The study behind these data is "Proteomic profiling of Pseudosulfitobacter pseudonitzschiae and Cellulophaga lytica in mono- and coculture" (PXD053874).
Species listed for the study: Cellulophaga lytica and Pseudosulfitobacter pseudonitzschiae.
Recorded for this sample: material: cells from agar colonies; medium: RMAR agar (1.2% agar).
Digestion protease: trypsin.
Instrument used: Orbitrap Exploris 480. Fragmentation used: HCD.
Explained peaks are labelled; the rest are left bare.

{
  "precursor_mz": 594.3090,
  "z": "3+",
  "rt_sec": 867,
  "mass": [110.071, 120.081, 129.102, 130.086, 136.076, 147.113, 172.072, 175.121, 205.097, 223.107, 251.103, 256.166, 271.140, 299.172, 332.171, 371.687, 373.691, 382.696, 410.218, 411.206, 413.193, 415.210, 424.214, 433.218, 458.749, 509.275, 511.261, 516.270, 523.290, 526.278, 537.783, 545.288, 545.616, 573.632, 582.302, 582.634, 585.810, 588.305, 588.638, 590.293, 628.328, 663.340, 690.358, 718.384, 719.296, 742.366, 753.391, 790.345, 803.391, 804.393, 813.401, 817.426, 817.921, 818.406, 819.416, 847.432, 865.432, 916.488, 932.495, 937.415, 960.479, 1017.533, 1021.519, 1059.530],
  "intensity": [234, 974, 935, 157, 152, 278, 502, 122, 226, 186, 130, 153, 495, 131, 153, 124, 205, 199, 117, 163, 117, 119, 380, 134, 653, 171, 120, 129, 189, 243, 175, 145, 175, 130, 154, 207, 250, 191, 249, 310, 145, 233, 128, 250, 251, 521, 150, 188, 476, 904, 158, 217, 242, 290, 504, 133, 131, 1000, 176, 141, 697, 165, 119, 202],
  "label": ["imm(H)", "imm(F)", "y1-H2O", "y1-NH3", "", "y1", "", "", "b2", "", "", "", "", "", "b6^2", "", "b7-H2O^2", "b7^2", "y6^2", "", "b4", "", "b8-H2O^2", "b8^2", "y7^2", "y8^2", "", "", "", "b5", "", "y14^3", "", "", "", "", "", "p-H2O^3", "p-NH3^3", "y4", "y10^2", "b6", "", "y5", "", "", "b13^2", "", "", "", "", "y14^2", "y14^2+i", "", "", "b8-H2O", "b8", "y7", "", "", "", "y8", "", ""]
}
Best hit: FGAHLHTTPTKWQEK
Match confidence: confident, 99%
PTMs: none
Chemical formula: C82H121N23O22
Monoisotopic mass: 1779.9057 Da
Precursor mass error: -0.3 ppm
Backbone bonds with an ion: 12 of 14
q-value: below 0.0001
Protein match: Hydroxymethylglutaryl-CoA lyase (Celly_0121, F0RFZ6)
Organism: Cellulophaga lytica
Neutral mass: 1779.905 Da
Order not shown by the fragments: A3-H4, W12-Q13